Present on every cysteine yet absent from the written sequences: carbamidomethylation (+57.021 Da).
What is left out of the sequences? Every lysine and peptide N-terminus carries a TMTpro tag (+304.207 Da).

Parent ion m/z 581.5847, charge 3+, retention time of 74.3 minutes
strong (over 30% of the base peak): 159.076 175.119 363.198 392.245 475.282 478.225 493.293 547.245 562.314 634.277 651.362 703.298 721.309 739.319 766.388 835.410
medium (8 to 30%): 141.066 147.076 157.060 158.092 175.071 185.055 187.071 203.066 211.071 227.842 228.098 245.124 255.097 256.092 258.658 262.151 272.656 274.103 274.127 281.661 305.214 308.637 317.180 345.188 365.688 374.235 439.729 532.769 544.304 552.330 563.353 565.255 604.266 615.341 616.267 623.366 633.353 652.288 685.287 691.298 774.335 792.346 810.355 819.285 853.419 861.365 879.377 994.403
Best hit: STSADSAS[Phospho]SSDTSR 0.40; else STSADSASSS[Phospho]DTSR 0.35; else STSADSASS[Phospho]SDTSR 0.25
Protein match: Serine/arginine repetitive matrix protein 2 (SRRM2, Q9UQ35)
Protein positions: 263-276
Organism: Homo sapiens
Neutral mass: 1741.732 Da
Fragment annotation (top candidate): 721.309 -> y7-H3PO4+, 562.314 -> b3-H2O+, 766.388 -> b5+, 363.198 -> y3+, 651.362 -> b4+, 175.119 -> y1+, 634.277 -> y6-H2O+, 835.410 -> b6-H2O+, 493.293 -> b2+, 392.245 -> b1+, 547.245 -> y5-H2O+, 475.282 -> b2-H2O+, 478.225 -> y4+, 159.076 -> int(SA), 652.288 -> y6+, 792.346 -> y8-H3PO4+, 158.092 -> y1-NH3+, 256.092 -> int(SAD-H2O), 853.419 -> b6+, 879.377 -> y9-H3PO4+, 305.214 -> whole tag, 262.151 -> y2+, 565.255 -> y5+, 819.285 -> y7+, 185.055 -> int(DS-H2O), 552.330 -> a3+, 175.071 -> int(SS), 623.366 -> a4+, 203.066 -> int(DS), 633.353 -> b4-H2O+, 994.403 -> y10-H3PO4+, 157.060 -> int(SS-H2O), 245.124 -> y2-NH3+, 187.071 -> int(AD), 141.066 -> int(SA-H2O), 274.103 -> int(SAD), 345.188 -> y3-H2O+, 274.127 -> y5-H2O++, 147.076 -> int(SS-CO)

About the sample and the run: This one is from Homo sapiens. Recorded for this sample: method: TMTpro 18-plex, Orbitrap HCD MS2. Protein cleavage by trypsin. Fragmentation mode: HCD.